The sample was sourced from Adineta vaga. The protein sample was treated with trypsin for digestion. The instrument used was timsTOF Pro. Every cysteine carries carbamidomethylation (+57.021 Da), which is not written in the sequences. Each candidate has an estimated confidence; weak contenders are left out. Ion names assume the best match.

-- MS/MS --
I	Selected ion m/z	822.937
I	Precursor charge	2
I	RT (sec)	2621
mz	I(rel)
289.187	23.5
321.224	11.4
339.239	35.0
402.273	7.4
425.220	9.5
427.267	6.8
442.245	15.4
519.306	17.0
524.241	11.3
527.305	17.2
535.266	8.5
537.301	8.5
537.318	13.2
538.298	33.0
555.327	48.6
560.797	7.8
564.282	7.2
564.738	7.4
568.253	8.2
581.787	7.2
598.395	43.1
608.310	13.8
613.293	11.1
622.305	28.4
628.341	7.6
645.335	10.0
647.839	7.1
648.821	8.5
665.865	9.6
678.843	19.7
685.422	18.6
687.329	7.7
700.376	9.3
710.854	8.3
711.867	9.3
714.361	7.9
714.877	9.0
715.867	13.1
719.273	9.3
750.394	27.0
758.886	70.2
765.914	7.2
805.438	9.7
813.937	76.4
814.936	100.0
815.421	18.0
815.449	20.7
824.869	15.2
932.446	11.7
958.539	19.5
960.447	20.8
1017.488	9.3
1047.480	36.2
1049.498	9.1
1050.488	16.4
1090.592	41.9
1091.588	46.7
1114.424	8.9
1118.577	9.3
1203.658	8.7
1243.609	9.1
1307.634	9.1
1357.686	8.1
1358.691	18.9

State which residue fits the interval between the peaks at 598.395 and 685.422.
Observed 87.027, residue mass 87.032, matched to serine (S).

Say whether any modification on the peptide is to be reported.
Modifications to report: none.

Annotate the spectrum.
{"289.187": "y3", "402.273": "y4", "598.395": "y6", "685.422": "y7", "958.539": "y9", "1118.577": "y10", "758.886": "y14++", "339.239": "b3", "527.305": "b5", "687.329": "b6", "960.447": "b8", "1047.480": "b9", "524.241": "b9++", "1243.609": "b11", "622.305": "b11++", "678.843": "b12++", "714.361": "b13++", "321.224": "b3-H2O", "613.293": "b11-H2O++", "932.446": "a8", "813.937": "precursor-H2O++"}

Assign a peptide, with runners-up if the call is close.
KPIGMCCISPVIAAK (firm, 99%)

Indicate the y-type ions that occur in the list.
y3, y4, y6, y7, y9, y10 and y14.

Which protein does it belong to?
DJ-1/PfpI domain-containing protein (EDS130_LOCUS25949, A0A814XJV5, Adineta ricciae), residues 146 to 160 (shared; other genes: 6).